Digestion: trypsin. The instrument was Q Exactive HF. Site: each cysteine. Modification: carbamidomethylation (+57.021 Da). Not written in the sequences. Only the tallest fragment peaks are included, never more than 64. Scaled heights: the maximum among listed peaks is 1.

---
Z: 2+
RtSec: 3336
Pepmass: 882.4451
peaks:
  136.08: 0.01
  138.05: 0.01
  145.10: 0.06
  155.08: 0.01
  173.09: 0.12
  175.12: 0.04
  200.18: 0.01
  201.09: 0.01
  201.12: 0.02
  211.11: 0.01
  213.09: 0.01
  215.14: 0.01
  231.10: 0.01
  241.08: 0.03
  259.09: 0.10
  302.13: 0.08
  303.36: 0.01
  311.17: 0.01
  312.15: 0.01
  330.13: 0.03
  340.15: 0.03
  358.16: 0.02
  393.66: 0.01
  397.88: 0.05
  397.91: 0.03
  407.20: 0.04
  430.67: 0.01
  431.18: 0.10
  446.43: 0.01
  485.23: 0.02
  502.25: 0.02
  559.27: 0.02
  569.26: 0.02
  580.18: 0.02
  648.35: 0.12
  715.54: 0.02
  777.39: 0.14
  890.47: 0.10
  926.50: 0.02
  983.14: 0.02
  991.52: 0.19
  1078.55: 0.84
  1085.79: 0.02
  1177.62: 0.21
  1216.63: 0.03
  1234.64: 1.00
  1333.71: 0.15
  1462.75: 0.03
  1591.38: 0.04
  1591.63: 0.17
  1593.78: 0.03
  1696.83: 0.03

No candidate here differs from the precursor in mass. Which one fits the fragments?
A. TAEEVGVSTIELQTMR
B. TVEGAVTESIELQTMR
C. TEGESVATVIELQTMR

A, that is, TAEEVGVSTIELQTMR. Matches (b and y ions) = 14 for A, 6 for B and 6 for C.

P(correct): 99%
Matched peaks: y1 +R 175.12 | y3 +TM 407.20 | y5 +LQ 648.35 | y6 +E 777.39 | y7 +I 890.47 | y8 +T 991.52 | y9 +S 1078.55 | y10 +V 1177.62 | y11 +G 1234.64 | y12 +V 1333.71 | y13 +E 1462.75 | b2 +TA 173.09 | b3 +E 302.13 | b4 +E 431.18 | y11-H2O 1216.63 | b2-H2O 155.08 | b6-H2O 569.26 | a2 145.10 | int. AE 201.09 | int. TI 215.14 | int. EE-CO 231.10 | int. EE-H2O 241.08 | int. EE 259.09 | int. AEE 330.13 | int. EEV-H2O 340.15 | int. EEV 358.16